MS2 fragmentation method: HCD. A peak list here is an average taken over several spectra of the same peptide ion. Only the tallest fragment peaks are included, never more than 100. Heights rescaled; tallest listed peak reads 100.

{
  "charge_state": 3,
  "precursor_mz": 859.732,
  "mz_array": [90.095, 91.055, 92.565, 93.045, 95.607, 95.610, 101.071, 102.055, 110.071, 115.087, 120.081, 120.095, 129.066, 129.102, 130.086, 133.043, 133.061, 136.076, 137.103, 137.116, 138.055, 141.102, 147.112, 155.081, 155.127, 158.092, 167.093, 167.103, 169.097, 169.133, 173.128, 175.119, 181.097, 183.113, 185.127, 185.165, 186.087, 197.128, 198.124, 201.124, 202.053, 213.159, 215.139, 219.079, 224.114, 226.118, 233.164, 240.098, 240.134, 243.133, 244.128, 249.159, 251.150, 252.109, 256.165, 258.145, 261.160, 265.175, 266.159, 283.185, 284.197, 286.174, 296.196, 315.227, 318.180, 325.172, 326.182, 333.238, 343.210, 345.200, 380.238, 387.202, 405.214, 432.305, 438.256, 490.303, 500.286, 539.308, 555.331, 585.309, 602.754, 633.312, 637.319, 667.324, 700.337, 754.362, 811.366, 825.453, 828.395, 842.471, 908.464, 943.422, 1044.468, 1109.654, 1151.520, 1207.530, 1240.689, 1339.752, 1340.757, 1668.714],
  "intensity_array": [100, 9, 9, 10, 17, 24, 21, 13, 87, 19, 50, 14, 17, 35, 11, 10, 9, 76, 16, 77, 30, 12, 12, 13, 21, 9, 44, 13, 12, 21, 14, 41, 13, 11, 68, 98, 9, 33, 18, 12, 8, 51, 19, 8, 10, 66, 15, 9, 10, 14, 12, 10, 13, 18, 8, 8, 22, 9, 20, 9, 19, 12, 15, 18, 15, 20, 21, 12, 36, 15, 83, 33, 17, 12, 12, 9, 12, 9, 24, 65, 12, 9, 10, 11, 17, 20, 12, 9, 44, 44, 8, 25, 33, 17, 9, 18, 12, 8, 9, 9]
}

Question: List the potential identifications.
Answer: {"LVAM(ox)GGIGH(cam)TS(cam)CLYTDQDNQPAR": "99%"}

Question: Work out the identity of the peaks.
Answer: 101.071 Imm-Q; 110.071 Imm-H; 136.076 Imm-Y; 158.092 y1-NH3; 175.119 y1; 185.165 a2; 213.159 b2; 284.197 b3; 326.182 y3-NH3; 343.210 y3; 585.309 y5; 700.337 y6; 811.366 y7-NH3; 828.395 y7; 943.422 y8; 1044.468 y9; 1207.530 y10; 1668.714 y14

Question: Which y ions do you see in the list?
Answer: y1, y3, y5, y6, y7, y8, y9, y10 and y14.